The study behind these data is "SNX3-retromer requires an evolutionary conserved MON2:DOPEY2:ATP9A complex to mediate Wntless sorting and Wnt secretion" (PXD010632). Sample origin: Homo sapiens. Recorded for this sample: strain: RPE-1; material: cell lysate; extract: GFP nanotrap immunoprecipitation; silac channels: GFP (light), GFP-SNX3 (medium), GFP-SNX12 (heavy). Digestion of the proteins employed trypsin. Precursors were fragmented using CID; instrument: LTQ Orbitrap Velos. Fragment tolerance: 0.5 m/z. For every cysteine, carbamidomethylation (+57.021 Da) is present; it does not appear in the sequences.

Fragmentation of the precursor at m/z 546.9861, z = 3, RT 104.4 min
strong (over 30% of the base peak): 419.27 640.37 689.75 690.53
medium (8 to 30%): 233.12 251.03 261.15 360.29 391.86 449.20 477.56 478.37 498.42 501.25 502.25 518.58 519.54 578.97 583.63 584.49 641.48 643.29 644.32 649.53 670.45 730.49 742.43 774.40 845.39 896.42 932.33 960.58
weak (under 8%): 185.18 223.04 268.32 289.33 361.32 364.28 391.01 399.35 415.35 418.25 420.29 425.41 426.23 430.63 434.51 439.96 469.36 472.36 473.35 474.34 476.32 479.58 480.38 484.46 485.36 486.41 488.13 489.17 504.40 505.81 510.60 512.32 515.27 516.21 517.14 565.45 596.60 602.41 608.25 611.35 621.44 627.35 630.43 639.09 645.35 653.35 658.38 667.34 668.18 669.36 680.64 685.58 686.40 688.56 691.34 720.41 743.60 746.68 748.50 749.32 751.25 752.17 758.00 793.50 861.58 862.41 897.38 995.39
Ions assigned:
- y(1), 185.18
- y(3), 419.27
- y(5), 669.36
- y(6)^2, 391.86
- y(7)^2, 449.20
- y(11)^2, 640.37
- y(12)^2, 689.75
- b(2), 261.15
- b(3), 360.29
- b(4), 473.35
- b(6), 685.58
- b(7), 742.43
- a(2), 233.12
- b(3) 13C, 361.32
- y(3) 13C, 420.29
- b(7) 13C, 743.60
Peptide: M[Oxidation]LVLVLGDLHIPHR[Label:13C(6)15N(4)], confident
Modifications: oxidation on M1 and a heavy SILAC label on R14 | Elemental formula: C68[13C]6H125N17[15N]4O18S | Precursor error: +3.0 ppm | Matched intensity: 33% | Measured neutral mass: 1637.936 Da | Residues the ladder does not order: M1-L2, V5-L6, H10-I11, P12-H13